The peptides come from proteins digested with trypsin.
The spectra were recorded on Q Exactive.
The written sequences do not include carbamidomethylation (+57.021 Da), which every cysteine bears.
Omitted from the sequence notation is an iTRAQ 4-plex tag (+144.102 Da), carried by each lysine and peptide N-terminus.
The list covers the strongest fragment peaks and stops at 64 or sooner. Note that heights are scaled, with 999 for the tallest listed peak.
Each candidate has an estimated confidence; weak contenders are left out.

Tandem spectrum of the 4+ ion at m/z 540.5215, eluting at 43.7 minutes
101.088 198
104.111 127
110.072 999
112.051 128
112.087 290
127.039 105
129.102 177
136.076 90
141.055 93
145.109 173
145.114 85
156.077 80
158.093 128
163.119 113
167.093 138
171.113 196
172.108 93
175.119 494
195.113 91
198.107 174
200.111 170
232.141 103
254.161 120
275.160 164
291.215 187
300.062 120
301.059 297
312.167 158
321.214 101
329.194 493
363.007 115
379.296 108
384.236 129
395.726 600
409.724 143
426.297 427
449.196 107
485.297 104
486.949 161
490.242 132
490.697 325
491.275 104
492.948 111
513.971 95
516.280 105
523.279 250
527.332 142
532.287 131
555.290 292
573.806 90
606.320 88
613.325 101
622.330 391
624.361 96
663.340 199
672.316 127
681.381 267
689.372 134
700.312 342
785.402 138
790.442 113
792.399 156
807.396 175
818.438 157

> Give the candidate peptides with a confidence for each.
RPPEGHPTPRPAS(+79.97)PEPGR - probable / RPPEGHPT(+79.97)PRPASPEPGR - outside chance
The doubt is over which residue is modified.

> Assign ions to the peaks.
110.07	Imm-H
175.12	y1
329.19	y3
622.33	y12-H3PO4++
555.29	y5
112.09	Imm-R-NH3
681.38	b5
523.28	y10-H3PO4++
145.11	cleaved tag
312.17	y3-NH3
818.44	b6
792.40	y8-H3PO4
409.72	b6++
158.09	y1-NH3
790.44	a6
232.14	y2
624.36	b4
573.81	y11-H3PO4++